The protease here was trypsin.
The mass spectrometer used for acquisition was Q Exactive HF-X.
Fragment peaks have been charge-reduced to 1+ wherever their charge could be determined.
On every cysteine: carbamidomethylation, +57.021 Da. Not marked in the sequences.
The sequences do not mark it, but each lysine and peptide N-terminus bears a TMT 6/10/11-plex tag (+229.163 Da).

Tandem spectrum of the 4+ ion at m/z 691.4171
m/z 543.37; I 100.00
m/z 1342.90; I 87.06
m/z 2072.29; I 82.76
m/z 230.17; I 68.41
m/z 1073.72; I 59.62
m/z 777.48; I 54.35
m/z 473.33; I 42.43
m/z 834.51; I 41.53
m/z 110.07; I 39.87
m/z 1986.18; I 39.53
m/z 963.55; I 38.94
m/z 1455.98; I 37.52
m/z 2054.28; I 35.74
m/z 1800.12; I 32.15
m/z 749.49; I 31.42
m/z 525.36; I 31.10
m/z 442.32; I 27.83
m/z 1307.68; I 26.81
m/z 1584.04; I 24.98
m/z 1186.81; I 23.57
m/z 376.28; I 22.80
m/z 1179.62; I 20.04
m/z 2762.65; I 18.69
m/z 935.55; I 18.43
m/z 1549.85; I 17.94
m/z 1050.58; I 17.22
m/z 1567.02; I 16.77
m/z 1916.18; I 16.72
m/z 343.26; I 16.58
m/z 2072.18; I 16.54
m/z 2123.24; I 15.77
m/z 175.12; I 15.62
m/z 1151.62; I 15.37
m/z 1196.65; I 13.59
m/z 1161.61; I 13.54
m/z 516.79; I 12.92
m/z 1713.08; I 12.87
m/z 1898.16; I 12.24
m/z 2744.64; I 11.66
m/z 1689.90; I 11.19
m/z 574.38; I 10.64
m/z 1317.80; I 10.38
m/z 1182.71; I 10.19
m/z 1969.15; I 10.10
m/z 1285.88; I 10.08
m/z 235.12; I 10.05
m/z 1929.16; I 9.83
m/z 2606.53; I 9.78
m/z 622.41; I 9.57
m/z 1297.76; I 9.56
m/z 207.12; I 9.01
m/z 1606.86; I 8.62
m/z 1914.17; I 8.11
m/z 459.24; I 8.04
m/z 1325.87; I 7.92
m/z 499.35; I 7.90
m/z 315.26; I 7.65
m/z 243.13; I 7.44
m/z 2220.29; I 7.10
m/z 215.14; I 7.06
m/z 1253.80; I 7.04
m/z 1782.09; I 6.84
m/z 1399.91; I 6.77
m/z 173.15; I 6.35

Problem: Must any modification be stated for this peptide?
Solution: The answer is no.

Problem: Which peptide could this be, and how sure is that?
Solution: LVTPHGESEQIGVIPSKKR, 99%

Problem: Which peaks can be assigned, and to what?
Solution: b(3) at 543.37, y(8) at 1342.90, whole tag at 230.17, y(5) at 1073.72, b(5) at 777.48, b(6) at 834.51, immonium H at 110.07, y(14) at 1986.18, b(7) at 963.55, y(9) at 1455.98, y(12) at 1800.12, a(5) at 749.49, b(3)-H2O at 525.36, b(2) at 442.32, b(10) at 1307.68, y(10) at 1584.04, y(6) at 1186.81, b(9) at 1179.62, parent at 2762.65, a(7) at 935.55, b(8) at 1050.58, y(10)-NH3 at 1567.02, b(1) at 343.26, y(15) at 2123.24, y(1) at 175.12, a(9) at 1151.62, b(9)-H2O at 1161.61, b(8)-H2O²⁺ at 516.79, y(11) at 1713.08, y(14)-NH3 at 1969.15, y(7) at 1285.88, internal-PH at 235.12, y(13) at 1929.16, b(4)-H2O at 622.41, internal-PH-CO at 207.12, y(8)-NH3 at 1325.87, a(1) at 315.26, y(16) at 2220.29, y(12)-H2O at 1782.09

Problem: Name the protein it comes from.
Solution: Disks large homolog 3 (DLG3, Q92796), residues 548 to 566.

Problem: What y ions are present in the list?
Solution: y1, y5, y6, y7, y8, y9, y10, y11, y12, y13, y14, y15 and y16.

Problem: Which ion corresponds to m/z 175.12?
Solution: m/z 175.12 is due to y(1), that is, the last residue (R), charge 1+.

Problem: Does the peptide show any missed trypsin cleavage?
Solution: The count is 2, after K17 and K18.